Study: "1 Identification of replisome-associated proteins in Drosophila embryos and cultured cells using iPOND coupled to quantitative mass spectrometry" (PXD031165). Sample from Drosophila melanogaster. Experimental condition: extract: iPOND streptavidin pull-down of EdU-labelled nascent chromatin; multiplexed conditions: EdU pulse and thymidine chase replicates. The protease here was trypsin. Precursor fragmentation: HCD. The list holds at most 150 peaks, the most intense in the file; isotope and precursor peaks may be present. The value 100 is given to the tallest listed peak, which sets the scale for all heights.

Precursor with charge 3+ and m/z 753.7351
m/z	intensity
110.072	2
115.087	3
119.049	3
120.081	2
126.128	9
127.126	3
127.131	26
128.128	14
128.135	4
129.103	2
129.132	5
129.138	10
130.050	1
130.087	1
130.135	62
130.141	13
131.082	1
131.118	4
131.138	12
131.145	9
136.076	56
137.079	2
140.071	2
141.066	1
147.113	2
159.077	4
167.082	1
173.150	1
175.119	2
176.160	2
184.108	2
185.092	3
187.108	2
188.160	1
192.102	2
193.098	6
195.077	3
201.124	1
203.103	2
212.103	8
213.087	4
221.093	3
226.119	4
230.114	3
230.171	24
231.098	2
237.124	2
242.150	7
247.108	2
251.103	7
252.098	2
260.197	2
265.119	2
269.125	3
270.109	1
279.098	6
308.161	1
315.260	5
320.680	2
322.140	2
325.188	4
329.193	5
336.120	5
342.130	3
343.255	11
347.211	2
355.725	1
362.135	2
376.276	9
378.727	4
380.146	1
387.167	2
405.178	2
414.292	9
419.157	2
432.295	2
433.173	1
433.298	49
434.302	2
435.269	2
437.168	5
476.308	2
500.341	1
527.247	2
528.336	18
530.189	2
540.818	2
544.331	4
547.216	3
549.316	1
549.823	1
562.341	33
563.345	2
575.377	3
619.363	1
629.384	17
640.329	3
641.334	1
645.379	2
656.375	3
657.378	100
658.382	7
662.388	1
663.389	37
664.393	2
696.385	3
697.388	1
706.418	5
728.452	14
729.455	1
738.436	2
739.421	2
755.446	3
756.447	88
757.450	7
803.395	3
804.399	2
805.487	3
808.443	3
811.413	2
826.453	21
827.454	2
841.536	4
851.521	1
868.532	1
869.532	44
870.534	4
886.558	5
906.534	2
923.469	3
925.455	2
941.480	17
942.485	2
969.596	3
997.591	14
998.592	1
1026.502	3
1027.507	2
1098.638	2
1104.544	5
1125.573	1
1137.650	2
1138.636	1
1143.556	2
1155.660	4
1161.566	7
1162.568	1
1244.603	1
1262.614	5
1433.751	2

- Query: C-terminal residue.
  Lysine, symbol K.

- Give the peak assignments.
  126.128 is reporter | 127.126 is reporter | 127.131 is reporter | 128.128 is reporter | 128.135 is reporter | 129.132 is reporter | 129.138 is reporter | 130.135 is reporter | 130.141 is reporter | 131.082 is int. TG-CO | 131.138 is reporter | 131.145 is reporter | 136.076 is immonium Y | 137.079 is immonium Y M+1 | 141.066 is int. TG-H2O | 159.077 is int. TG | 193.098 is int. GY-CO | 203.103 is int. TE-CO | 212.103 is int. QT-H2O | 213.087 is int. TE-H2O | 221.093 is int. GY | 230.114 is int. QT | 230.171 is whole tag | 231.098 is int. TE | 237.124 is int. YT-CO | 242.150 is int. LQ | 247.108 is int. YT-H2O | 251.103 is int. YD-CO | 265.119 is int. YT | 279.098 is int. YD | 315.260 is a1 | 322.140 is int. TGY | 336.120 is int. GYD | 343.255 is b1 | 362.135 is int. DYT-H2O | 376.276 is y1 | 380.146 is int. DYT | 414.292 is b2 | 433.298 is y2 | 434.302 is y2 M+1 | 437.168 is int. TGYD | 500.341 is a3 | 528.336 is b3 | 544.331 is y3-H2O | 562.341 is y3 | 563.345 is y3 M+1 | 629.384 is a4 | 645.379 is y4-H2O | 657.378 is b4 | 658.382 is b4 M+1 | 663.389 is y4 | 664.393 is y4 M+1 | 728.452 is a5 | 729.455 is a5 M+1 | 738.436 is b5-H2O | 739.421 is b5-NH3 | 756.447 is b5 | 757.450 is b5 M+1 | 808.443 is y5-H2O | 826.453 is y5 | 827.454 is y5 M+1 | 841.536 is a6 | 851.521 is b6-H2O | 869.532 is b6 | 870.534 is b6 M+1 | 941.480 is y6 | 942.485 is y6 M+1 | 969.596 is a7 | 997.591 is b7 | 998.592 is b7 M+1 | 1098.638 is b8 | 1104.544 is y7 | 1137.650 is b9-H2O | 1138.636 is b9-NH3 | 1143.556 is y8-H2O | 1155.660 is b9 | 1161.566 is y8 | 1162.568 is y8 M+1 | 1244.603 is y9-H2O | 1262.614 is y9 | 1433.751 is b11

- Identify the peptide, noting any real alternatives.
  1) [+229.1629]-IANEVLQTGYDYTEGK[+229.1629] (prob. 99%)

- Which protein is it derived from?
  ATP synthase subunit gamma, mitochondrial (ATPsyngamma, O01666), residues 168 to 183.

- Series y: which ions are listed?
  y1, y2, y3, y4, y5, y6, y7, y8 and y9.

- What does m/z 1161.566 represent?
  Identity of m/z 1161.566: y8 - the last 8 residues (GYDYTEGK), charge 1+.

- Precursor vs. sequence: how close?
  Theory gives m/z 753.7352; the error is then -0.1 ppm.